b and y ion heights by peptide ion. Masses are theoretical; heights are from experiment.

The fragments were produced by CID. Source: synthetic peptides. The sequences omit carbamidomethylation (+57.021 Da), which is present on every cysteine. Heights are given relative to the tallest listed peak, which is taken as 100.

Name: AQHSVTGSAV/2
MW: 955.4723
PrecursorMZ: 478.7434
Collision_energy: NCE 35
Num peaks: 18
189.123 13 y2
276.155 4 y3
333.177 10 y4
337.162 4 b3
379.196 2 y8++
384.685 11 b8++
420.204 100 b9++
424.194 5 b4
434.225 48 y5
443.225 2 y9++
523.262 42 b5
533.293 4 y6
620.325 2 y7
624.310 21 b6
681.331 7 b7
757.384 1 y8
768.363 26 b8
839.401 31 b9

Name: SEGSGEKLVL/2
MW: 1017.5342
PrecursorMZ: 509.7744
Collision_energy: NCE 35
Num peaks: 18
217.082 18 b2
231.170 12 y2
274.103 3 b3
344.254 1 y3
361.135 5 b4
394.693 11 b8++
418.157 2 b5
444.227 91 b9++
466.258 1 y9++
472.349 4 y4
547.199 7 b6
601.392 3 y5
658.413 13 y6
675.294 5 b7
745.445 4 y7
788.378 45 b8
802.467 44 y8
887.447 100 b9

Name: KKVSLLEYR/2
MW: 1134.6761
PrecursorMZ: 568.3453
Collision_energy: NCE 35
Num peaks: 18
175.119 4 y1
222.152 4 b4++
257.197 10 b2
335.237 1 b6++
338.182 20 y2
356.266 3 b3
467.225 6 y3
481.289 3 b8++
504.298 100 y8++
556.382 3 b5
580.309 5 y4
669.466 5 b6
693.393 4 y5
780.425 21 y6
798.508 13 b7
879.493 71 y7
961.572 4 b8
1007.588 25 y8

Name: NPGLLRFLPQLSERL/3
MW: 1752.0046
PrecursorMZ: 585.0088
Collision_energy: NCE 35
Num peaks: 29
212.103 4 b2
269.124 5 b3
288.203 2 y2
309.184 2 y5++
326.200 3 b6++
382.208 5 b4
399.735 12 b7++
417.246 6 y3
421.740 100 y7++
456.277 62 b8++
478.282 8 y8++
495.293 3 b5
504.278 31 y4
551.816 2 y9++
568.832 18 b10++
617.362 27 y5
625.374 7 b11++
629.867 18 y10++
651.394 3 b6
668.890 5 b12++
686.409 33 y11++
742.951 41 y12++
745.420 8 y6
771.462 52 y13++
798.462 18 b7
811.462 4 b14++
819.988 2 y14++
842.473 78 y7
911.546 35 b8

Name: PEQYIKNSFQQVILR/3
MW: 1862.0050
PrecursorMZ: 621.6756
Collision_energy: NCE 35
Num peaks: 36
201.147 2 y3++
227.103 15 b2
250.681 1 y4++
288.203 9 y2
314.711 1 y5++
355.161 21 b3
378.740 3 y6++
380.205 2 b6++
401.287 28 y3
437.227 3 b7++
452.274 3 y7++
480.743 2 b8++
495.790 3 y8++
500.355 49 y4
518.225 16 b4
552.812 8 y9++
554.277 5 b9++
628.414 22 y5
631.309 21 b5
673.401 29 y11++
682.336 10 b11++
731.870 6 b12++
754.933 53 y12++
756.473 44 y6
759.404 6 b6
788.412 7 b13++
818.962 100 y13++
844.954 5 b14++
873.446 2 b7
883.483 30 y14++
903.541 6 y7
960.479 12 b8
990.573 7 y8
1104.616 8 y9
1107.547 4 b9
1235.605 2 b10

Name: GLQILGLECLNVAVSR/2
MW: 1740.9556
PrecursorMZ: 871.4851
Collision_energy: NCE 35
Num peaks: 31
262.151 7 y2
299.171 5 b3
361.219 13 y3
412.255 9 b4
432.257 34 y4
459.745 1 y8++
525.340 23 b5
531.325 18 y5
582.361 9 b6
609.319 3 y11++
645.368 42 y6
665.861 1 y12++
695.445 24 b7
722.403 10 y13++
758.452 38 y7
786.432 19 y14++
824.488 41 b8
842.974 3 y15++
918.483 60 y8
984.518 27 b9
1047.525 72 y9
1097.602 33 b10
1160.609 24 y10
1211.645 18 b11
1217.631 100 y11
1310.714 41 b12
1330.715 24 y12
1381.751 29 b13
1443.799 6 y13
1480.819 45 b14
1567.851 6 b15